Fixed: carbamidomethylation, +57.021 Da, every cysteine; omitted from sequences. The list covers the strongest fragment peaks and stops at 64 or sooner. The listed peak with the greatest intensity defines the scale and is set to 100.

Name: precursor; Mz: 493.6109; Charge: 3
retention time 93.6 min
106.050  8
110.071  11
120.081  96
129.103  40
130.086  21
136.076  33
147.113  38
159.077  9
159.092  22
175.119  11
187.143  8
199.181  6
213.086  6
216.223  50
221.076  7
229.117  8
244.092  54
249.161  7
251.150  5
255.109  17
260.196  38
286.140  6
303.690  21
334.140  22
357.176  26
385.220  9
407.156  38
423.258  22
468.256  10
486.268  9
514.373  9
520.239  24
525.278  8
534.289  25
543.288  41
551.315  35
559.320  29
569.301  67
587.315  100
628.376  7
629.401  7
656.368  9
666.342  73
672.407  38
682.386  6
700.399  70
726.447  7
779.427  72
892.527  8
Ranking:
  DRLTTILDQYIK (prob. 99%)
PTMs: none
Chemical formula: C66H111N17O21
Share of listed intensity explained: 70%
Backbone bonds with an ion: 9 of 11
Taxon: Streptococcus mutans
Precursor neutral mass: 1477.811 Da
Peak identities:
| m/z | ion |
|---|---|
| 129.10 | y1-H2O |
| 130.09 | y1-NH3 |
| 136.08 | imm Y |
| 147.11 | y1 |
| 229.12 | internal-LD |
| 244.09 | internal-DQ |
| 255.11 | b2-NH3 |
| 260.20 | y2 |
| 357.18 | internal-LDQ |
| 385.22 | b3 |
| 407.16 | internal-DQY |
| 423.26 | y3 |
| 468.26 | b4-H2O |
| 486.27 | b4 |
| 520.24 | internal-LDQY |
| 534.29 | y4-NH3 |
| 551.32 | y4 |
| 559.32 | a5 |
| 569.30 | b5-H2O |
| 587.32 | b5 |
| 666.34 | y5 |
| 672.41 | a6 |
| 682.39 | b6-H2O |
| 700.40 | b6 |
| 779.43 | y6 |
| 892.53 | y7 |

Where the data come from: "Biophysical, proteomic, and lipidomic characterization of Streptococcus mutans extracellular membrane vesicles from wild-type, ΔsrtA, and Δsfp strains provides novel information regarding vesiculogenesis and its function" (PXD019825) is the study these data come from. Organism(s): Streptococcus mutans serotype C. Sample conditions: material: cytoplasmic membrane; medium: Terleckyj defined medium; genotype: wild type. The protease here was trypsin. The mass spectrometer used for acquisition was Q Exactive HF.